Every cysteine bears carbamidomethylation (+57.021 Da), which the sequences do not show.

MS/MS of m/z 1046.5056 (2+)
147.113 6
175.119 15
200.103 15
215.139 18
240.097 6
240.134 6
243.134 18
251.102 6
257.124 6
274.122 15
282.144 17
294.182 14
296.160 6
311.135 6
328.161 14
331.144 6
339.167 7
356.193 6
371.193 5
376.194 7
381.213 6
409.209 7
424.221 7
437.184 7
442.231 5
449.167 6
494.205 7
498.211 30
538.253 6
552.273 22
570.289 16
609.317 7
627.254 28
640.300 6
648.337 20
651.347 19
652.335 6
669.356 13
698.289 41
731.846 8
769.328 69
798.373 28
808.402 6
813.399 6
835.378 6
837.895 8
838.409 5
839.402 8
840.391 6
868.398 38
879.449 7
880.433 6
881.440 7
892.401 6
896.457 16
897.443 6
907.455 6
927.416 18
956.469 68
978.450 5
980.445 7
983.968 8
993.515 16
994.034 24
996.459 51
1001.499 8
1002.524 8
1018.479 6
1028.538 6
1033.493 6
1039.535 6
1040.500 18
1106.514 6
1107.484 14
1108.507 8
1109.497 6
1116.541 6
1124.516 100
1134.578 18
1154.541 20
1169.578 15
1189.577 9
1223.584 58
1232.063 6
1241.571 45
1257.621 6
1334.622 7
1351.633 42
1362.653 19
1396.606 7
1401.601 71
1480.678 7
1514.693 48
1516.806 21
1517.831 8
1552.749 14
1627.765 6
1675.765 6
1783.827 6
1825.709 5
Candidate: (+42.01)-TRELAQQVQQVAAEYCR (90%)
Formula: C87H142N28O30S; Theoretical neutral mass: 2091.0167 Da; Intensity explained: 36%; Protein: Probable ATP-dependent RNA helicase DDX5 (DDX5, P17844); Location: 176-192; Observed mass: 2090.997 Da; Stretches of unproven order: T1-Q6
Matched peaks: 175.119 [y_1], 328.161 [internal AQQ], 356.193 [internal QQV], 371.193 [internal VAAE], 442.231 [internal ELAQ], 498.211 [y_3], 627.254 [y_4], 698.289 [y_5], 731.846 [y_12-NH3++], 769.328 [y_6], 868.398 [y_7], 879.449 [b_15++], 978.450 [y_8-H2O], 996.459 [y_8], 1106.514 [y_9-H2O], 1107.484 [y_9-NH3], 1124.516 [y_9], 1223.584 [y_10], 1334.622 [y_11-NH3], 1351.633 [y_11]

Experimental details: organism=Homo sapiens. Experimental condition: run type: fraction series; strain: Hep3B; material: cells; health: hepatocellular carcinoma; method: Q Exactive, data-dependent LC-MS/MS; fraction: fraction 5. Fragmentation: HCD.